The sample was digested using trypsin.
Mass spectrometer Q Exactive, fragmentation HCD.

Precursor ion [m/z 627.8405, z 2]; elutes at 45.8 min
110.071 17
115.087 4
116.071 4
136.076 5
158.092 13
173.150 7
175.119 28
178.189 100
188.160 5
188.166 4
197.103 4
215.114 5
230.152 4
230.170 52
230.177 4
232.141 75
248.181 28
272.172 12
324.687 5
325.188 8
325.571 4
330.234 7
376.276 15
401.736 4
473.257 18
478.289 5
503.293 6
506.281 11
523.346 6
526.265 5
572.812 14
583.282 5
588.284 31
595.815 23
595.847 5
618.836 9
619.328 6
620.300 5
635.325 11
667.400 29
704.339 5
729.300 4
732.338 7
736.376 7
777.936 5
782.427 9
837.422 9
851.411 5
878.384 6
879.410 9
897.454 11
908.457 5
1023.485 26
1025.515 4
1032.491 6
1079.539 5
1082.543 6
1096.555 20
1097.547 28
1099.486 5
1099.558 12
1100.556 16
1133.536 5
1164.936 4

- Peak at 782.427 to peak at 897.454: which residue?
  The separation is 115.027, consistent with aspartate (D) at residue mass 115.027.

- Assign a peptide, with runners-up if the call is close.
  [+229.1629]-QDDGSFK[+229.1629] - probable, 95%

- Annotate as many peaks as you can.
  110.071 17 unassigned
115.087 4 unassigned
116.071 4 unassigned
136.076 5 unassigned
158.092 13 unassigned
173.150 7 unassigned
175.119 28 unassigned
178.189 100 unassigned
188.160 5 unassigned
188.166 4 unassigned
197.103 4 unassigned
215.114 5 unassigned
230.152 4 unassigned
230.170 52 intact tag
230.177 4 unassigned
232.141 75 unassigned
248.181 28 unassigned
272.172 12 unassigned
324.687 5 unassigned
325.188 8 unassigned
325.571 4 unassigned
330.234 7 a1
376.276 15 y1
401.736 4 unassigned
473.257 18 b2
478.289 5 unassigned
503.293 6 unassigned
506.281 11 unassigned
523.346 6 y2
526.265 5 unassigned
572.812 14 unassigned
583.282 5 unassigned
588.284 31 b3
595.815 23 unassigned
595.847 5 unassigned
618.836 9 precursor-H2O^2
619.328 6 precursor-NH3^2
620.300 5 unassigned
635.325 11 unassigned
667.400 29 y4
704.339 5 a5
729.300 4 unassigned
732.338 7 b5
736.376 7 unassigned
777.936 5 unassigned
782.427 9 y5
837.422 9 unassigned
851.411 5 a6
878.384 6 unassigned
879.410 9 b6
897.454 11 y6
908.457 5 unassigned
1023.485 26 unassigned
1025.515 4 unassigned
1032.491 6 unassigned
1079.539 5 unassigned
1082.543 6 unassigned
1096.555 20 unassigned
1097.547 28 unassigned
1099.486 5 unassigned
1099.558 12 unassigned
1100.556 16 unassigned
1133.536 5 unassigned
1164.936 4 unassigned

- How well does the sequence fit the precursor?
  The deviation from the calculated m/z of 627.8402 is +0.5 ppm.